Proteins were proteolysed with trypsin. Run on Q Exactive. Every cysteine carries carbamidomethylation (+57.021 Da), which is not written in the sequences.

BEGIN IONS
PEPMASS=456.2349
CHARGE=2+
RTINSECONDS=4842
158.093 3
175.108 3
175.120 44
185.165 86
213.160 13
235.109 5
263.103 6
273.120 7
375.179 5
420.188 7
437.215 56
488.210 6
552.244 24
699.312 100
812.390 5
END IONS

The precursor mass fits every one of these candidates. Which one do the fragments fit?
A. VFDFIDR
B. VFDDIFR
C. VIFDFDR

C, i.e. VIFDFDR. How many b and y ions does each candidate match? 2 for A, 2 for B and 6 for C.

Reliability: 0.99
What each peak is:
* 699.31 = y5+
* 185.17 = a2+
* 437.22 = y3+
* 175.12 = y1+
* 552.24 = y4+
* 213.16 = b2+
* 273.12 = y2-NH3+
* 420.19 = y3-NH3+
* 263.10 = internal-FD
* 812.39 = y6+
* 235.11 = internal-FD-CO
* 158.09 = y1-NH3+